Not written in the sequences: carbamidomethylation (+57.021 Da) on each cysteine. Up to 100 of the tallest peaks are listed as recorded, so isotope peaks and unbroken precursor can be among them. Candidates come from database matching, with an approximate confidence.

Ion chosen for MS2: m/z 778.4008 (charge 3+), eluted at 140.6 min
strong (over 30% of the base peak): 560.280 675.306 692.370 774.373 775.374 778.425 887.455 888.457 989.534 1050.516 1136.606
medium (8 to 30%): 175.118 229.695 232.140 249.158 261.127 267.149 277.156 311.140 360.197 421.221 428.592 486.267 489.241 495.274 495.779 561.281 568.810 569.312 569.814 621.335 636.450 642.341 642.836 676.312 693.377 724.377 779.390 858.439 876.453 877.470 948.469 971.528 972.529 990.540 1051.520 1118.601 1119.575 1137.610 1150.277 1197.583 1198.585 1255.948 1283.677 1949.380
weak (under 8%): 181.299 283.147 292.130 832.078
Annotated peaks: 175.118 [y1]; 232.140 [y2]; 249.158 [internal-YL-28]; 277.156 [internal-YL]; 311.140 [internal-FY]; 360.197 [y3]; 486.267 [b9-18(2+)]; 489.241 [y4]; 495.274 [b9(2+)]; 495.779 [b9(2+)+i]; 560.280 [y5]; 561.281 [y5+i]; 568.810 [b10(2+)]; 569.312 [b10(2+)+i]; 569.814 [b10(2+)+2i]; 621.335 [b5]; 642.341 [b11(2+)]; 642.836 [b11(2+)+i]; 675.306 [y6]; 676.312 [y6+i]; 692.370 [b6]; 693.377 [b6+i]; 774.373 [y7]; 775.374 [y7+i]; 858.439 [b8-18]; 876.453 [b8]; 887.455 [y8]; 888.457 [y8+i]; 971.528 [b9-18]; 972.529 [b9-18+i]; 989.534 [b9]; 990.540 [b9+i]; 1050.516 [y9]; 1051.520 [y9+i]; 1118.601 [b10-18]; 1119.575 [b10-17]; 1136.606 [b10]; 1137.610 [b10+i]; 1197.583 [y10]; 1198.585 [y10+i]; 1283.677 [b11]
Candidate sequences:
1. QLHELAPSIFFYLVDAEQGR 99%
Modifications: none | Monoisotopic mass: 2332.1852 Da | Mass error: -2.0 ppm | Bond coverage: 14 of 19 | Source protein: ER membrane protein complex subunit 1 (EMC1, Q8N766) | Position in protein: 661-680 | Species: Homo sapiens | Order taken from the database: Q1-L5, P7-S8

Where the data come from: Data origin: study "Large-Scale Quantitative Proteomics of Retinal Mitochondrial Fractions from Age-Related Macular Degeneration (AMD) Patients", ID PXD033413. The sample originates from Homo sapiens. The sample: material: retinal pigment epithelium, organelle-enriched fraction; clinical group: no AMD (Minnesota Grading System stage 1). Peptides were produced with trypsin as the protease. The spectra were recorded on Orbitrap Fusion Lumos.